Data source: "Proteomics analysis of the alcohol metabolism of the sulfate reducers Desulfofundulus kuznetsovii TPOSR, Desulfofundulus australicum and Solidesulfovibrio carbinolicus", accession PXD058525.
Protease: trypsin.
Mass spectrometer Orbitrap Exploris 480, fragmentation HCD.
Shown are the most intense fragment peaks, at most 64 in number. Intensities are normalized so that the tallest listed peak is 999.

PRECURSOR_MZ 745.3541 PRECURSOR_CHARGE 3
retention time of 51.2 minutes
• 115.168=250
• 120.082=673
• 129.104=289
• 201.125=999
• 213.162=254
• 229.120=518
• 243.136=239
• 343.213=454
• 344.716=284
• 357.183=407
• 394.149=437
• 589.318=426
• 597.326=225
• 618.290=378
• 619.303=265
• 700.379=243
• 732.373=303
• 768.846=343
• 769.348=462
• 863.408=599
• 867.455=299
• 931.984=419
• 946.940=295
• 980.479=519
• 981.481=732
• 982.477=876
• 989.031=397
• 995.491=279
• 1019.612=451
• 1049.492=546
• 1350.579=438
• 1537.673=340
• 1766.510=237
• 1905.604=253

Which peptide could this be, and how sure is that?
EVIENIWDWWMEEGKNR
Est. probability: 0.99

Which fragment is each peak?
201.13 a2, 229.12 b2, 618.29 y9++, 732.37 y6, 768.85 y11++, 769.35 y11++ isotope, 863.41 y7, 946.94 y14++, 981.48 b8-H2O, 982.48 b8-NH3, 1049.49 y8, 1350.58 y10

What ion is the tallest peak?
Peak m/z 201.125 -> a2: the first 2 residues (EV), charge 1+, minus CO.

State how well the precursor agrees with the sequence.
By calculation the m/z is 745.3494, which means an error of +6.4 ppm.

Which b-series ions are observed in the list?
b2.

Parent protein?
Dissimilatory-type sulfite reductase subunit alpha (dsrA, A0A4P6I528, Solidesulfovibrio carbinolicus), residues 360 to 376.